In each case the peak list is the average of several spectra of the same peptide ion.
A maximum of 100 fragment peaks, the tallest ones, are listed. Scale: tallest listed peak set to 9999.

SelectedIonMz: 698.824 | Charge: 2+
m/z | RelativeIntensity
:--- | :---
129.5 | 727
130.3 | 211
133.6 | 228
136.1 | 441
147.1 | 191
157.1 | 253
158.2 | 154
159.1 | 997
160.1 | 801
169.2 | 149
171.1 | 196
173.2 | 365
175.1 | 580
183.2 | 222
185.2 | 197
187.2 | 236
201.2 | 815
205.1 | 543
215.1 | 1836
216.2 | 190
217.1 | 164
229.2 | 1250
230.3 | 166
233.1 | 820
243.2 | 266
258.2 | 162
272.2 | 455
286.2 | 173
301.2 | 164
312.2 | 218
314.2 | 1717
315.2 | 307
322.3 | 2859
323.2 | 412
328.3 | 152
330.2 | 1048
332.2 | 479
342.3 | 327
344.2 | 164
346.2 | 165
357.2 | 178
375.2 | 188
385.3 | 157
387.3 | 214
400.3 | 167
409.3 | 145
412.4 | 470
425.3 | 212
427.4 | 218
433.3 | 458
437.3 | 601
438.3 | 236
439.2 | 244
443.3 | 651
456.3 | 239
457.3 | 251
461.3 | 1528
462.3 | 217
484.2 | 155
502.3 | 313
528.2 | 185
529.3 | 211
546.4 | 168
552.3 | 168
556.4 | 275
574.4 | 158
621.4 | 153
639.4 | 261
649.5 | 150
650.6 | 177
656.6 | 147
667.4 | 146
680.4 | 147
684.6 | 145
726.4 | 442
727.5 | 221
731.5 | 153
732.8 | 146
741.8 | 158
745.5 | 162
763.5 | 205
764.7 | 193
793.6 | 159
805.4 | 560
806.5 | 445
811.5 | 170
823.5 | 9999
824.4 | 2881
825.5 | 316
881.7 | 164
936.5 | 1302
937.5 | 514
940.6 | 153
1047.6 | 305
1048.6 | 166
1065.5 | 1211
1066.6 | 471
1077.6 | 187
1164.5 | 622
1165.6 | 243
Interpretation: MTVEIPSSDDFR (prob. 99%)
Modified residues: none | Explained intensity: 62% | Cleavages seen: 9 of 11
Fragment ions:
175.1 → y1
322.3 → y2
437.3 → y3
639.4 → y5
726.4 → y6
823.5 → y7
412.4 → y7++
936.5 → y8
1065.5 → y9
1164.5 → y10
233.1 → b2
332.2 → b3
461.3 → b4
157.1 → y1-H2O
805.4 → y7-H2O
215.1 → b2-H2O
314.2 → b3-H2O
443.3 → b4-H2O
556.4 → b5-H2O
205.1 → a2
433.3 → a4
438.3 → y3 isotope
462.3 → b4 isotope
727.5 → y6 isotope
824.4 → y7 isotope
937.5 → y8 isotope
1066.6 → y9 isotope
1165.6 → y10 isotope

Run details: The biological material was derived from Zea mays. Fragmentation was done with HCD. Fragments were measured at unit resolution, so match them within 0.5 m/z.